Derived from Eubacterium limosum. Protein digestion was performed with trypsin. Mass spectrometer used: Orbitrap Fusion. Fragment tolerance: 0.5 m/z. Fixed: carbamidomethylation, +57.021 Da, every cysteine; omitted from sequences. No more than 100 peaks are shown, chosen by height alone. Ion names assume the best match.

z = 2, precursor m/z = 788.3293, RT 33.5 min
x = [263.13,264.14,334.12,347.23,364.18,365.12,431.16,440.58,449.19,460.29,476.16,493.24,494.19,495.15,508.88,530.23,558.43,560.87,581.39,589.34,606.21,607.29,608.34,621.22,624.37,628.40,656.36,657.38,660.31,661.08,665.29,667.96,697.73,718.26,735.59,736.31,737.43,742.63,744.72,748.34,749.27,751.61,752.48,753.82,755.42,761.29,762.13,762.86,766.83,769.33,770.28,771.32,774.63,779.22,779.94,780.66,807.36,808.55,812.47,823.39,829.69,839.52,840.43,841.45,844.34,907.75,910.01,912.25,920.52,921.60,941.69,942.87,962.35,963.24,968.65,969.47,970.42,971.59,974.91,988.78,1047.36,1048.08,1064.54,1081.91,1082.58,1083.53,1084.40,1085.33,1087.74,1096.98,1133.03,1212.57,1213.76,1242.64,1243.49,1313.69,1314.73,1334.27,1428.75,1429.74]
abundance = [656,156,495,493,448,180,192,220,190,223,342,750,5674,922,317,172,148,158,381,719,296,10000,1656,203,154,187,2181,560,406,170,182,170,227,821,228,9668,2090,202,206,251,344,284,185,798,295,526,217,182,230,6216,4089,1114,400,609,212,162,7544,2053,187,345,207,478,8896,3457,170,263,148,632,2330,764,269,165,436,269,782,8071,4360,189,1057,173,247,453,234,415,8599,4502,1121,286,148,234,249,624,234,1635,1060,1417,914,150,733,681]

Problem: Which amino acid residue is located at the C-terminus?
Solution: That is glutamate (E).

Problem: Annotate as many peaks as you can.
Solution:
y2 263.13
y3 334.12
b3 364.18
y4-18 476.16
b4 493.24
y4 494.19
y4 iso1 495.15
y5-18 589.34
y5 607.29
y5 iso1 608.34
b5 656.36
b5 iso1 657.38
y6-18 718.26
y6 736.31
y6 iso1 737.43
b6 769.33
y7 807.36
y7 iso1 808.55
b7 840.43
b7 iso1 841.45
y8 920.52
y8 iso1 921.60
b8 969.47
b8 iso1 970.42
b9-18 1064.54
b9 1082.58
y9 1083.53
y9 iso1 1084.40
y10 1212.57
y10 iso1 1213.76
b10 1242.64
b10 iso1 1243.49
b11 1313.69
b11 iso1 1314.73
b12 1428.75
b12 iso1 1429.74

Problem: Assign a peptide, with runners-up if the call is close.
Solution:
1. YAEEYLAELCADE - high, 99%

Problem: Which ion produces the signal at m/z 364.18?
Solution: The ion b3 accounts for m/z 364.18: the first 3 residues (YAE), charge 1+.

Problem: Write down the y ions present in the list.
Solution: y2, y3, y4, y5, y6, y7, y8, y9 and y10.